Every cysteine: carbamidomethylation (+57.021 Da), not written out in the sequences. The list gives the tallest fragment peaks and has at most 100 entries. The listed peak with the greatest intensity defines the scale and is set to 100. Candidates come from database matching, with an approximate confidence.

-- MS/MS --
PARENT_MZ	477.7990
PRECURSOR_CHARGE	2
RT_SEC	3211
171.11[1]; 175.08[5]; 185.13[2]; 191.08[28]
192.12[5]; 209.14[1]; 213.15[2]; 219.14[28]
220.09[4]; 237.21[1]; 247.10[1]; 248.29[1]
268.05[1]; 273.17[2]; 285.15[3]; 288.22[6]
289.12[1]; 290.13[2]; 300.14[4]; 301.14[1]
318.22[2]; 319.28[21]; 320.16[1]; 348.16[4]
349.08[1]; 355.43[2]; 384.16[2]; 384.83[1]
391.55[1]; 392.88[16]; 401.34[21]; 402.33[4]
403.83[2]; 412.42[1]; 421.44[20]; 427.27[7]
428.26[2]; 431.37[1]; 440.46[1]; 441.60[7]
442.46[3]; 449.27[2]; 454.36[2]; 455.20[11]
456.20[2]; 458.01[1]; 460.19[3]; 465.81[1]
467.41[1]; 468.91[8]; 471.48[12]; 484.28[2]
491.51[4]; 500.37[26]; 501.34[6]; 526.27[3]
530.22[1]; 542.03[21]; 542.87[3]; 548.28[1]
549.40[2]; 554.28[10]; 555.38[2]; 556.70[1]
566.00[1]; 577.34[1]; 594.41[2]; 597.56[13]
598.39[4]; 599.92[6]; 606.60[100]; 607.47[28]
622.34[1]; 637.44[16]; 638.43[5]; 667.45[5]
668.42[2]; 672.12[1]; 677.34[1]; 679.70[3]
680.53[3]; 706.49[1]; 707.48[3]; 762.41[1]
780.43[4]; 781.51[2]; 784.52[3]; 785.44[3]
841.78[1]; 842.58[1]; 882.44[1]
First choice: LGFHVLLR (99%)
Modified residues: none
Elemental formula: C46H75N13O9
Mass error: +2.5 ppm
Explained intensity: 35%
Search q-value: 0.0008
Source protein: Methylmalonyl-CoA epimerase (H641_01898, U1FEA6)
Measured neutral mass: 953.583 Da
Specificity: one end was not made by the enzyme
Order not fixed by the main ion series: none
Peak identities:
- 175.08: y1
- 288.22: y2
- 300.14: b3-H2O
- 319.28: y5++
- 392.88: y6++
- 401.34: y3
- 402.33: y3 M+1
- 421.44: y7++
- 427.27: a4
- 455.20: b4
- 456.20: b4 M+1
- 500.37: y4
- 501.34: y4 M+1
- 554.28: b5
- 555.38: b5 M+1
- 637.44: y5
- 638.43: y5 M+1
- 667.45: b6
- 668.42: b6 M+1
- 780.43: b7
- 781.51: b7 M+1
- 784.52: y6

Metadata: This sample is of Cutibacterium granulosum DSM 20700 origin. Protein digestion was performed with trypsin. These are CID spectra acquired on Orbitrap Fusion Lumos. Low-resolution MS/MS; allow 0.5 m/z on fragment masses.